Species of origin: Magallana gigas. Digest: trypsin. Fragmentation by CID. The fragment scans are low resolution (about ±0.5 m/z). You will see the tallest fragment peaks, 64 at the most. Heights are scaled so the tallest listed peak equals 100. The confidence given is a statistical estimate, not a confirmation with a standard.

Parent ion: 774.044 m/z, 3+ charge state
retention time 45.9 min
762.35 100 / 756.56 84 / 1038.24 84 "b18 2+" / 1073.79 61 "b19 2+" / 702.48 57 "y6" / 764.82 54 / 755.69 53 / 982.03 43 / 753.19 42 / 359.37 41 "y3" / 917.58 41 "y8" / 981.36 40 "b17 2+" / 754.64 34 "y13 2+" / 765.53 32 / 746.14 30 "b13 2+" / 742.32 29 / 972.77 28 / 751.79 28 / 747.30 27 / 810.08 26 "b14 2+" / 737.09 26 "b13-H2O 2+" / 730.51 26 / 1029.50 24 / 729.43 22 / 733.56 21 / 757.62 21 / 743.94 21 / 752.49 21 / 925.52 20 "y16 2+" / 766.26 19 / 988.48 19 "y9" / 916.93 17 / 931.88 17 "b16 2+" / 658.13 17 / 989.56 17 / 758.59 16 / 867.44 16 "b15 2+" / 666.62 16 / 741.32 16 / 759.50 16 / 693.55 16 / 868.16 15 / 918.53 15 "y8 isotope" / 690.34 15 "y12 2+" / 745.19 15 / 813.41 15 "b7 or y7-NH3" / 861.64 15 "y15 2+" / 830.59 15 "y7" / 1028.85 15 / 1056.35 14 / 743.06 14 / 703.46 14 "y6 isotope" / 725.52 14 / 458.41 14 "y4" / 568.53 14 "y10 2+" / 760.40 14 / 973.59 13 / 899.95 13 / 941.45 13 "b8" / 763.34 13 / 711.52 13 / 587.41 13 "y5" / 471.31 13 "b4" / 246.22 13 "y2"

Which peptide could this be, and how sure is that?
1. DNQIKTLQDEM(ox)ASQDEVIAR 99%